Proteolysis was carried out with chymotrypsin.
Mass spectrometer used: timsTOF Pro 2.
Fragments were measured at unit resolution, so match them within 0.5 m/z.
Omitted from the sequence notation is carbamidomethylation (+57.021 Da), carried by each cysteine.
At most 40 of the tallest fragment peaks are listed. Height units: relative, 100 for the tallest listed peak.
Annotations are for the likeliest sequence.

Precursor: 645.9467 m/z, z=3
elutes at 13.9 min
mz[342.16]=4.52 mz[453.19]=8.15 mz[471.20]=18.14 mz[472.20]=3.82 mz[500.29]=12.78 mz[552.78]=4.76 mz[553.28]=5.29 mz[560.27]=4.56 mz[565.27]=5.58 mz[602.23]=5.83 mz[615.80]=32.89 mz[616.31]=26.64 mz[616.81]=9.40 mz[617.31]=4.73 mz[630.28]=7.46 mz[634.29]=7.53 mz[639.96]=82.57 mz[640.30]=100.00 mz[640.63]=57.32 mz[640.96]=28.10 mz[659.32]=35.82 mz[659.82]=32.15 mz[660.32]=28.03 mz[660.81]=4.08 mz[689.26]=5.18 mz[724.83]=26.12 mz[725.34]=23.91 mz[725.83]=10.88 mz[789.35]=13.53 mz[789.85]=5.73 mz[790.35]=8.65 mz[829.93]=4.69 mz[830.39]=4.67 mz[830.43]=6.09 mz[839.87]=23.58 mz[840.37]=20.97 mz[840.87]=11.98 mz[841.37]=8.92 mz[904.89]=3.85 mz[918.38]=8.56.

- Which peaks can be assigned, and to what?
  500.29 [y4], 660.32 [y5 +C], 789.35 [y6 +E], 918.38 [y7 +E], 615.80 [y10²⁺ +PSK], 659.32 [y11²⁺ +S], 724.83 [y12²⁺ +M], 839.87 [y14²⁺ +TE], 342.16 [b3-NH3], 471.20 [b4-NH3], 602.23 [b5-NH3], 689.26 [b6-NH3], 565.27 [b10-H2O²⁺], 640.30 [prec-H2O³⁺], 472.20 [b4-NH3 isotope]

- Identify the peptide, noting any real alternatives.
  {"QETEMSPSKEECPRPM": "99%"}

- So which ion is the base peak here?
  m/z 640.30: prec-H2O³⁺, the whole peptide after loss of water.

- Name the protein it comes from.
  Microtubule-associated protein 1B (MAP1B, P46821), residues 1602 to 1617.